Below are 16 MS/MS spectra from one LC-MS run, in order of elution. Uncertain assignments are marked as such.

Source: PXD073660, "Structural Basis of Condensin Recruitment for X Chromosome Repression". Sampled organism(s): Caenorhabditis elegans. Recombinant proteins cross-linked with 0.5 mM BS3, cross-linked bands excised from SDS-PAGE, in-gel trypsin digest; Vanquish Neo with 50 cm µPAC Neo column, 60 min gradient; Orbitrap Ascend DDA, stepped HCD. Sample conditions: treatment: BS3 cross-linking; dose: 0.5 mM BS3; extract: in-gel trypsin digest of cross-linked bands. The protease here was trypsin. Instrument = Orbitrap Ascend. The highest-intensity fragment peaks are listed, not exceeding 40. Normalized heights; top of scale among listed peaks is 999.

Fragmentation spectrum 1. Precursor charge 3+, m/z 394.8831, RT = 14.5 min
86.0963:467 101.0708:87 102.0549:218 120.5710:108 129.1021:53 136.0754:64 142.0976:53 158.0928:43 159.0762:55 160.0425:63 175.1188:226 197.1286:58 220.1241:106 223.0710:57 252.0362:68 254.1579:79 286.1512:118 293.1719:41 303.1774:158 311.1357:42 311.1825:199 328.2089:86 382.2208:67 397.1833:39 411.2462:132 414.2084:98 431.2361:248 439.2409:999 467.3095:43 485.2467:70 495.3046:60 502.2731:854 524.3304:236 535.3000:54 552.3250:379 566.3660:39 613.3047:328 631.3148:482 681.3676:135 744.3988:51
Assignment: [+57.0215]-RPQIEAQQR
Probability: 75%
Annotated peaks: 175.1188 y1, 303.1774 y2, 431.2361 y3, 502.2731 y4, 631.3148 y5, 744.3988 y6, 311.1825 b2, 439.2409 b3, 220.1241 b3 2+, 552.3250 b4, 681.3676 b5, 158.0928 y1-NH3, 286.1512 y2-NH3, 414.2084 y3-NH3, 485.2467 y4-NH3, 613.3047 y5-H2O, 293.1719 b2-H2O, 535.3000 b4-NH3, 411.2462 a3, 524.3304 a4, 86.0963 immonium L/I, 101.0708 immonium Q, 102.0549 immonium E

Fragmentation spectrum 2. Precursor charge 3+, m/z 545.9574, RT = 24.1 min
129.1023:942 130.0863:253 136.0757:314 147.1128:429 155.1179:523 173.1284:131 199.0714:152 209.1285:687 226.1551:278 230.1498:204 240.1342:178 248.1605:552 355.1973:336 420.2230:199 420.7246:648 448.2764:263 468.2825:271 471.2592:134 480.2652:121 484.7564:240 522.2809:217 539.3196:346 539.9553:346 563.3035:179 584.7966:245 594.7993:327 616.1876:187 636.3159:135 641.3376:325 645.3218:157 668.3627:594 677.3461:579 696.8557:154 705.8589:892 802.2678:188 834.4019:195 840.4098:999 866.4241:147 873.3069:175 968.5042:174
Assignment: [+26.0157]-AKEIAEKYNDTVTK
Probability: 85%
Calculated monoisotopic mass: 1634.8516 Da
Annotated peaks: 147.1128 y1, 248.1605 y2, 448.2764 y4, 563.3035 y5, 677.3461 y6, 840.4098 y7, 968.5042 y8, 484.7564 y8 2+, 584.7966 y10 2+, 641.3376 y11 2+, 705.8589 y12 2+, 226.1551 b2, 355.1973 b3, 468.2825 b4, 539.3196 b5, 668.3627 b6, 480.2652 b8 2+, 594.7993 b10 2+, 645.3218 b11 2+, 129.1023 y1-H2O, 130.0863 y1-NH3, 230.1498 y2-H2O, 696.8557 y12-H2O 2+, 209.1285 b2-NH3, 471.2592 b8-H2O 2+, 636.3159 b11-H2O 2+, 539.9553 parent-H2O 3+, 136.0757 immonium Y

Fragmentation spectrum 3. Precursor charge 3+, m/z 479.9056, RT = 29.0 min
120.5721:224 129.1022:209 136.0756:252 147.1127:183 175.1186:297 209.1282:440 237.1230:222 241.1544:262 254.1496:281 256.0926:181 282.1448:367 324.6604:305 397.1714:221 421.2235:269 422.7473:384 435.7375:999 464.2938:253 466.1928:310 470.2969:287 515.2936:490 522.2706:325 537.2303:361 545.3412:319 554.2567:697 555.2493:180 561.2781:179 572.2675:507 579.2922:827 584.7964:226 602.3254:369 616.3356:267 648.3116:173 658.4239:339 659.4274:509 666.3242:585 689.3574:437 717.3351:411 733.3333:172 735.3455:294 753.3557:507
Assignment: [+57.0215]-QIDSALSSGTVM[+15.9949]R
Probability: 60%
Lower-ranked matches: QID[+57.0215]SALSSGTVM[+15.9949]R (10%)
Annotated peaks for the leading candidate: 175.1186 y1, 421.2235 y3, 522.2706 y4, 579.2922 y5, 666.3242 y6, 753.3557 y7, 572.2675 b5, 515.2936 y5-CH4SO, 561.2781 y5-H2O, 602.3254 y6-CH4SO, 648.3116 y6-H2O, 324.6604 y6-H2O 2+, 689.3574 y7-CH4SO, 735.3455 y7-H2O, 282.1448 b2-NH3, 397.1714 b3-NH3, 554.2567 b5-H2O

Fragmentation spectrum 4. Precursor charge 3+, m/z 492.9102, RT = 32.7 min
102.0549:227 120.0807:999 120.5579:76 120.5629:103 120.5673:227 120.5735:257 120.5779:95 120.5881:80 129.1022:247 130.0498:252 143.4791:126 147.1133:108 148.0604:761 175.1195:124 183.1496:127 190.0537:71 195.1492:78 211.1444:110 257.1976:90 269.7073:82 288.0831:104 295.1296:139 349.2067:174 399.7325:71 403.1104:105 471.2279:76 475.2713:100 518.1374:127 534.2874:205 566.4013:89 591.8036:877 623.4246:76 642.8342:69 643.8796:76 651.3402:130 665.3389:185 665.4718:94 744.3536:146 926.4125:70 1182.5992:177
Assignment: KKPIVVD[+57.0215]DDDFE
Probability: 25%
Lower-ranked matches: KKPIVVDD[+57.0215]DDFE (25%); KKPIVVDDD[+57.0215]DFE (20%); KKPIVVDDDD[+57.0215]FE (5%)
Annotated peaks for the leading candidate: 148.0604 y1, 295.1296 y2, 257.1976 b2, 129.1022 b2 2+, 566.4013 b5, 665.4718 b6, 534.2874 b9 2+, 1182.5992 b10, 591.8036 b10 2+, 665.3389 b11 2+, 130.0498 y1-H2O, 120.5881 b2-NH3 2+, 183.1496 internal PI-CO, 211.1444 internal PI, 288.0831 internal D[+57.0215]D, 403.1104 internal D[+57.0215]DD, 518.1374 internal D[+57.0215]DDD, 102.0549 immonium E, 120.0807 immonium F

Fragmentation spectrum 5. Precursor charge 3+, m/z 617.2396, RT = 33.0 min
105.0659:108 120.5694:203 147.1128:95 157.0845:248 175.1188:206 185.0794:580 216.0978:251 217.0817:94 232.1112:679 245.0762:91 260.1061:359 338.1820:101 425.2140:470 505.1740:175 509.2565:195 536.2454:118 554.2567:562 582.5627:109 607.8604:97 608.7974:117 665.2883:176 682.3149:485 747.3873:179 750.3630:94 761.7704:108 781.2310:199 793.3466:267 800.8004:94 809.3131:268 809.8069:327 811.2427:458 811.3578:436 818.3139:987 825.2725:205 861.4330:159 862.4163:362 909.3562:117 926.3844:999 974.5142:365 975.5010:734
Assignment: SQLDENAIDEQESYR plus an iron(III) ion in place of three protons (+52.911 Da), site not determined
Probability: 90%
Annotated peaks: 175.1188 y1, 338.1820 y2, 425.2140 y3, 554.2567 y4, 682.3149 y5, 811.3578 y6, 926.3844 y7, 216.0978 b2, 811.2427 b7, 536.2454 y4-H2O, 665.2883 y5-NH3, 793.3466 y6-H2O, 909.3562 y7-NH3, 217.0817 internal ES, 245.0762 internal DE

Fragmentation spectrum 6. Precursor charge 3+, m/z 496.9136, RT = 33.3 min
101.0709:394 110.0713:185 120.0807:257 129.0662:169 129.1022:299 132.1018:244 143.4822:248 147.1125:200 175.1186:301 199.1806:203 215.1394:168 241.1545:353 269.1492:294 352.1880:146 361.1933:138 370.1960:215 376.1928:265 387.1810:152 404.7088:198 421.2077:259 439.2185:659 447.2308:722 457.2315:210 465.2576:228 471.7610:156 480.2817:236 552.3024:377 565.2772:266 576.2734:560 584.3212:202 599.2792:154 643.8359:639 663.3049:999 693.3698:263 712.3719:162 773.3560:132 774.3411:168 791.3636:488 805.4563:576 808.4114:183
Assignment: [+26.0157]-ELTSLQQSEASNR
Probability: 90%
Calculated monoisotopic mass: 1487.7216 Da
Annotated peaks: 175.1186 y1, 376.1928 y3, 447.2308 y4, 576.2734 y5, 663.3049 y6, 791.3636 y7, 269.1492 b2, 370.1960 b3, 457.2315 b4, 773.3560 y7-H2O, 774.3411 y7-NH3, 387.1810 y7-H2O 2+, 352.1880 b3-H2O, 439.2185 b4-H2O, 552.3024 b5-H2O, 808.4114 b7-H2O, 241.1545 a2, 215.1394 internal LT, 101.0709 immonium Q

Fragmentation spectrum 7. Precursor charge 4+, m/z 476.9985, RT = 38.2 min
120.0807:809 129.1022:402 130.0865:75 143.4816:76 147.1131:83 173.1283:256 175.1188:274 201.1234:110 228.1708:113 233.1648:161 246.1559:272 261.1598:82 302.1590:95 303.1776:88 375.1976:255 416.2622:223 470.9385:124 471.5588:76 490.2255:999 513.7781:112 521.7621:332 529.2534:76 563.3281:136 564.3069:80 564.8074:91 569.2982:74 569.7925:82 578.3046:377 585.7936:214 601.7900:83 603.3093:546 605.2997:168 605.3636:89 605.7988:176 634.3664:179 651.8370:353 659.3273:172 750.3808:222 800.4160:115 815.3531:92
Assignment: VKN[+0.9840]QKAEQDLFIDEAR
Probability: 45%
Lower-ranked matches: VKNQKAEQ[+0.9840]DLFIDEAR (25%); VKNQ[+0.9840]KAEQDLFIDEAR (25%)
Annotated peaks for the leading candidate: 175.1188 y1, 246.1559 y2, 375.1976 y3, 490.2255 y4, 603.3093 y5, 302.1590 y5 2+, 750.3808 y6, 228.1708 b2, 521.7621 b9 2+, 578.3046 b10 2+, 651.8370 b11 2+, 569.2982 b10-H2O 2+, 569.7925 b10-NH3 2+, 233.1648 internal LF-CO, 261.1598 internal LF, 120.0807 immonium F

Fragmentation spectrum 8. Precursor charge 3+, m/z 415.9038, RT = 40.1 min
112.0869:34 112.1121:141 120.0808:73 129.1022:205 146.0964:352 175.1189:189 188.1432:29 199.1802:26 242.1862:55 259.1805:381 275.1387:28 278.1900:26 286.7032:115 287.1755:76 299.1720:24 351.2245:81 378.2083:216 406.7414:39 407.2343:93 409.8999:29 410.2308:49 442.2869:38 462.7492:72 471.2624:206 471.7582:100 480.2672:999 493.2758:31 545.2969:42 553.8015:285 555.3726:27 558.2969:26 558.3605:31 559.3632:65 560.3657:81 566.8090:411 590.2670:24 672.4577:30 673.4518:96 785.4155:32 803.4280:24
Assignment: [+26.0157]-IFEEEIKRR
Probability: 90%
Calculated monoisotopic mass: 1244.6877 Da
Annotated peaks: 175.1189 y1, 286.7032 y4 2+, 351.2245 y5 2+, 480.2672 y7 2+, 553.8015 y8 2+, 287.1755 b2, 442.2869 y3-NH3, 555.3726 y4-NH3, 278.1900 y4-NH3 2+, 406.7414 y6-H2O 2+, 407.2343 y6-NH3 2+, 471.2624 y7-H2O 2+, 471.7582 y7-NH3 2+, 112.1121 a1, 259.1805 a2, 409.8999 parent-H2O 3+, 410.2308 parent-NH3 3+, 242.1862 internal IK, 112.0869 immonium R-NH3, 120.0808 immonium F

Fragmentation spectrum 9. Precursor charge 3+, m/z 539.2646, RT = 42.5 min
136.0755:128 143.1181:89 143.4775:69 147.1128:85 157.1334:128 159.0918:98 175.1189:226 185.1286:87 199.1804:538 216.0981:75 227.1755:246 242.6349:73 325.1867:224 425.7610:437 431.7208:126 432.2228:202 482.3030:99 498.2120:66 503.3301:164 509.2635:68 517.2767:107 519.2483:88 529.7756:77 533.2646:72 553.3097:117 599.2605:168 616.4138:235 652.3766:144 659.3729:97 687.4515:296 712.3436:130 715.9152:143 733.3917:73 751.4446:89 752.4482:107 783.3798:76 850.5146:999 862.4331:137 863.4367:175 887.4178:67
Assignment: [+42.0106]-RREYWALTYC[+57.0215]R
Probability: 75%
Annotated peaks: 175.1189 y1, 498.2120 y3, 599.2605 y4, 712.3436 y5, 783.3798 y6, 242.6349 b3 2+, 509.2635 b7 2+, 887.4178 b6-NH3, 533.2646 parent-H2O 3+, 136.0755 immonium Y, 159.0918 immonium W

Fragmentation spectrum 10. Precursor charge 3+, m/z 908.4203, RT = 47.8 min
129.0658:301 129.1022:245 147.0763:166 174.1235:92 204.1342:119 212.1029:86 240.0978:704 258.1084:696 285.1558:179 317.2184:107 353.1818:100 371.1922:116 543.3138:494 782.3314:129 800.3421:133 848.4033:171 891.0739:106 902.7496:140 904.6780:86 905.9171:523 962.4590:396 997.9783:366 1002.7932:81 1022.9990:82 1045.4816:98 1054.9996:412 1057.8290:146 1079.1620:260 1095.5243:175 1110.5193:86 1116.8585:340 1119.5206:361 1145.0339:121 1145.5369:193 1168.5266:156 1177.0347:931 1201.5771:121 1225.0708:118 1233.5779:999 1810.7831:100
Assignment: [+42.0106]-SQLDENAIDEQESYRNM[+15.9949]VPEIGK
Probability: 80%
Annotated peaks: 204.1342 y2, 317.2184 y3, 543.3138 y5, 848.4033 y14 2+, 905.9171 y15 2+, 962.4590 y16 2+, 997.9783 y17 2+, 1054.9996 y18 2+, 1119.5206 y19 2+, 1177.0347 y20 2+, 1233.5779 y21 2+, 258.1084 b2, 371.1922 b3, 800.3421 b7, 129.1022 y1-H2O, 1022.9990 y18-CH4SO 2+, 1110.5193 y19-H2O 2+, 1145.0339 y20-CH4SO 2+, 1168.5266 y20-NH3 2+, 1201.5771 y21-CH4SO 2+, 1225.0708 y21-NH3 2+, 240.0978 b2-H2O, 353.1818 b3-H2O, 782.3314 b7-H2O, 902.7496 parent-NH3 3+, 1145.5369 y20-CH4SO 2+ isotope

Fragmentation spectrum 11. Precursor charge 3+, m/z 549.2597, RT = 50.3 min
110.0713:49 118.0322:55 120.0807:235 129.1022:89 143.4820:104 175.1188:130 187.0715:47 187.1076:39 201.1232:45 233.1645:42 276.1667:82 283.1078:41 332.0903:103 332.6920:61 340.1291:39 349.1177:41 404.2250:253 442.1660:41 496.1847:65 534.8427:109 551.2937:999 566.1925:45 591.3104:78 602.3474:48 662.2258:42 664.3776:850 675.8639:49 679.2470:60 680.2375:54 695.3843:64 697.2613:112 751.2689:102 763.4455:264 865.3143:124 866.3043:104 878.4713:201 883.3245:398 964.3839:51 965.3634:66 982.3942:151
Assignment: QGM[+31.9898]FSNADVLFQTR
Probability: 85%
Formula: C70H108N20O24S | Calculated monoisotopic mass: 1644.7566 Da
Annotated peaks: 175.1188 y1, 276.1667 y2, 404.2250 y3, 551.2937 y4, 664.3776 y5, 332.6920 y5 2+, 763.4455 y6, 878.4713 y7, 349.1177 b3, 496.1847 b4, 697.2613 b6, 883.3245 b8, 982.3942 b9, 332.0903 b3-NH3, 566.1925 b5-NH3, 679.2470 b6-H2O, 680.2375 b6-NH3, 751.2689 b7-NH3, 865.3143 b8-H2O, 866.3043 b8-NH3, 964.3839 b9-H2O, 965.3634 b9-NH3, 187.0715 internal AD, 120.0807 immonium F

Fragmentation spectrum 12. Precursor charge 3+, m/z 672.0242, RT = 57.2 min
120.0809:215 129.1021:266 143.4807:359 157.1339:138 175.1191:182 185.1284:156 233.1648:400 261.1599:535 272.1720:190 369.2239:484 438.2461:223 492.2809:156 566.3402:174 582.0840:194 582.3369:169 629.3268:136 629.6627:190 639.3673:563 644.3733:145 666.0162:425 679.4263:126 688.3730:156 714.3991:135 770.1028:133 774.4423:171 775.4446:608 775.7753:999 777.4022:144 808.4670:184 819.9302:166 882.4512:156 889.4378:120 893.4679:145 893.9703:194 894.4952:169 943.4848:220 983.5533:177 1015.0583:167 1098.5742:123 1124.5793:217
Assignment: KPLVEEDALEILKS[+79.9663]PPR
Probability: 99%
Formula: C87H149N22O30P | Calculated monoisotopic mass: 2013.0548 Da
Annotated peaks: 175.1191 y1, 272.1720 y2, 369.2239 y3, 777.4022 y6, 943.4848 y16 2+, 629.3268 y16 3+, 882.4512 b8, 1124.5793 b10, 438.2461 y4-H3PO4, 566.3402 y5-H3PO4, 679.4263 y6-H3PO4, 894.4952 y16-H3PO4 2+, 774.4423 b14-H3PO4 2+, 639.3673 parent-H3PO4 3+, 666.0162 parent-H2O 3+, 629.6627 y16 3+ isotope

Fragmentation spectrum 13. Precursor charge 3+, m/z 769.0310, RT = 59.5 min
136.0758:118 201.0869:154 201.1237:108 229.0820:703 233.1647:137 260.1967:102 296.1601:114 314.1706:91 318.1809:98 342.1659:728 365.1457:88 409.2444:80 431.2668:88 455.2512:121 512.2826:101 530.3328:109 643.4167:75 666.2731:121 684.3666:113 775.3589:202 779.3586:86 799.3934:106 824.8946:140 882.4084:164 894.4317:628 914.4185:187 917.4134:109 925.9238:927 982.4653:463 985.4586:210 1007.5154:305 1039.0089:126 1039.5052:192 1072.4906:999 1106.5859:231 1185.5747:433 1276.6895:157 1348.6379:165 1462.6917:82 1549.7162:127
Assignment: [+42.0106]-ADLLSDVSNYISADDTAHDLK
Probability: 85%
Formula: C98H153N25O39 | Calculated monoisotopic mass: 2304.0758 Da
Annotated peaks: 260.1967 y2, 512.2826 y4, 684.3666 y6, 799.3934 y7, 914.4185 y8, 985.4586 y9, 1072.4906 y10, 1185.5747 y11, 1348.6379 y12, 1462.6917 y13, 1549.7162 y14, 775.3589 y14 2+, 824.8946 y15 2+, 882.4084 y16 2+, 925.9238 y17 2+, 982.4653 y18 2+, 1039.0089 y19 2+, 229.0820 b2, 342.1659 b3, 455.2512 b4, 917.4134 y17-NH3 2+, 201.0869 a2, 314.1706 a3, 201.1237 internal LS, 365.1457 internal SNY, 136.0758 immonium Y, 1039.5052 y19 2+ isotope

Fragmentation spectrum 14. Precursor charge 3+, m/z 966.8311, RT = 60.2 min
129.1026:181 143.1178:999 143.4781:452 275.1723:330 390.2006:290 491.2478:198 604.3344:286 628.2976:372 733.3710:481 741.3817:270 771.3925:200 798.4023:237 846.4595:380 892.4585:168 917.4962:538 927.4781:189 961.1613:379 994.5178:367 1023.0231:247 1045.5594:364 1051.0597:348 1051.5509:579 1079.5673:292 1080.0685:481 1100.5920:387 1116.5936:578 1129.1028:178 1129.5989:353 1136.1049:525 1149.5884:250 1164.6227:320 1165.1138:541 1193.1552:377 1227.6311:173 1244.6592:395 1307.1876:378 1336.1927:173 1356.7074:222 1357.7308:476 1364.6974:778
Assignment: no confident match

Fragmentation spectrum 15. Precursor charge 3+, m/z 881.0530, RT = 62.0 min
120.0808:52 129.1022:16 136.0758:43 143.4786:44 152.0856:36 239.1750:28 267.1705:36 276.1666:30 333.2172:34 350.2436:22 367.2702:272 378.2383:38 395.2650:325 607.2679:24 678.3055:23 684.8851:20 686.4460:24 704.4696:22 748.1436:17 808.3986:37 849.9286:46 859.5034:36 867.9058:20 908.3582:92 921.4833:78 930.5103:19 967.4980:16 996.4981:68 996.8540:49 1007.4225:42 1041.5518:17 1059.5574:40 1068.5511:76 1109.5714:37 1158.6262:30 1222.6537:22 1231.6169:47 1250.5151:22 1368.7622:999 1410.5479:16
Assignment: [+42.0106]-RISDFFLFYC[+57.0215]DQVDDATDDTR
Probability: 75%
Annotated peaks: 276.1666 y2, 607.2679 y5, 678.3055 y6, 908.3582 y8, 1007.4225 y9, 1250.5151 y11, 1410.5479 y12, 808.3986 b6, 921.4833 b7, 1068.5511 b8, 1231.6169 b9, 120.0808 immonium F, 136.0758 immonium Y

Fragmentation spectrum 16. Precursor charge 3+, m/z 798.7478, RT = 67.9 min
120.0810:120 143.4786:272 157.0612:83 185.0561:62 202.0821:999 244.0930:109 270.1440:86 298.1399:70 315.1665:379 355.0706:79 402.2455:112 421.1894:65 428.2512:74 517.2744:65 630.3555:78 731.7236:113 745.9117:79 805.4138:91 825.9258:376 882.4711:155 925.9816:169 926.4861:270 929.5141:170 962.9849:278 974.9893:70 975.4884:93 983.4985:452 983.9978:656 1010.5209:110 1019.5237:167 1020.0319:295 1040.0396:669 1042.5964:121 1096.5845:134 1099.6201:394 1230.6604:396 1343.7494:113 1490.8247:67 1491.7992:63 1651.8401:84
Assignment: unknown